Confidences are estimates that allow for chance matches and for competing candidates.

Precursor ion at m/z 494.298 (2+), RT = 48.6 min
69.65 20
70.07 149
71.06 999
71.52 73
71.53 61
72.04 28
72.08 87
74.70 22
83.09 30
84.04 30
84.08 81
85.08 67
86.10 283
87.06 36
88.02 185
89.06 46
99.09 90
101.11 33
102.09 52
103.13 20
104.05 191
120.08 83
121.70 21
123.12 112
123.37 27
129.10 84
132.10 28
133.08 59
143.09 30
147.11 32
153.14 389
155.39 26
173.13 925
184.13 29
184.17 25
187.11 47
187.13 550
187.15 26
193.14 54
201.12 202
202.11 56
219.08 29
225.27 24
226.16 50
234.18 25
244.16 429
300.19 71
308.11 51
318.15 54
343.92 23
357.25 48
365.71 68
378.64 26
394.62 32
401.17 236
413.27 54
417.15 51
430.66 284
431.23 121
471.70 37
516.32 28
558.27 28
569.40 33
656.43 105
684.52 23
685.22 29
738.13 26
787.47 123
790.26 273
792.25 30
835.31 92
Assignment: SLMSVLIPK (near certain, 99%)
Elemental formula: C45H82N10O12S; Theoretical neutral mass: 986.5834 Da; Bonds covered: 6 of 8; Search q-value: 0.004; Protein match: ORM1-like protein 3 (ORMDL3, Q8N138); Protein positions: 130-138; Neutral mass: 986.581 Da
Ions assigned:
70.07  imm P
72.08  imm V
84.08  imm K-17
86.10  imm L/I
101.11  imm K
104.05  imm M
129.10  y1-18
147.11  y1
173.13  a2
201.12  b2
226.16  y2-18
244.16  y2
300.19  SVL internal
318.15  MSV internal
357.25  y3
413.27  SVLI internal
431.23  LMSV internal
569.40  y5
656.43  y6
787.47  y7

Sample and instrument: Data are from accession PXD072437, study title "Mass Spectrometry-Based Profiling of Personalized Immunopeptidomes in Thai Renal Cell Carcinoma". The material is from Homo sapiens. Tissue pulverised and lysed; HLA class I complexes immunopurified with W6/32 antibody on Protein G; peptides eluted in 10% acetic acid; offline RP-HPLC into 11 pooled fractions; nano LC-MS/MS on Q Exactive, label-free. The sample: material: kidney tumour tissue; clinical group: renal cell carcinoma; extract: HLA class I immunopeptides (W6/32 immunoprecipitation); fraction: 8. Protease digestion: not performed. Mass spectrometer: Q Exactive HF.